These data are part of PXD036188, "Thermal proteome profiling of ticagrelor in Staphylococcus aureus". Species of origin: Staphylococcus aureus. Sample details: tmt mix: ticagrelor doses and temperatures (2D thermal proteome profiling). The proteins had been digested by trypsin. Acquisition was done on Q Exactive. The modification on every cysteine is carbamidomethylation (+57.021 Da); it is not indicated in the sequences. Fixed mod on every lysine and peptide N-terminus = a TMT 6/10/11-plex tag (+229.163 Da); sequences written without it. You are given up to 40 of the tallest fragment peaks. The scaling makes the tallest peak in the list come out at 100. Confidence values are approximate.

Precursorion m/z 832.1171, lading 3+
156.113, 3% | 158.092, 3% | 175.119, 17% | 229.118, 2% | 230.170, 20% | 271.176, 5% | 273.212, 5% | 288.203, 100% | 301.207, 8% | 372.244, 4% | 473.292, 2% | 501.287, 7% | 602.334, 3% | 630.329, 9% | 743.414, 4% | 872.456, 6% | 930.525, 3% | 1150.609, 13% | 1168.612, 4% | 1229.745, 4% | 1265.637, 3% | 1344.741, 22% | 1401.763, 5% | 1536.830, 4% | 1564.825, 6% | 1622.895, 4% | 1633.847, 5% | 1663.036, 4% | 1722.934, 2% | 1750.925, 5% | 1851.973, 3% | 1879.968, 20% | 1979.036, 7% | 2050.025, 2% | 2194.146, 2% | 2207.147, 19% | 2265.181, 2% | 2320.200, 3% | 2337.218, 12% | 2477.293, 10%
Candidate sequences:
#1 AAEELEKDGYSVEVIDLR (99%)
Calculated mass: 2493.3368 Da
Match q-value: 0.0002
Order taken from the database: S11-V12, I15-D16
Annotation: 288.203 y2, 1344.741 b8, 230.170 intact tag, 1879.968 b13, 2207.147 b16, 175.119 y1, 1150.609 y10, 630.329 b4, 301.207 b1, 501.287 b3, 1979.036 b14, 872.456 b6, 1564.825 b10, 271.176 y2-NH3, 1633.847 b11-H2O, 1750.925 b12, 273.212 a1, 1401.763 b9, 1536.830 a10, 372.244 b2, 743.414 b5, 1622.895 y12, 930.525 y8, 158.092 y1-NH3, 1265.637 y11, 1851.973 a13, 602.334 a4, 1722.934 a12, 229.118 VE internal, 2194.146 y17, 473.292 a3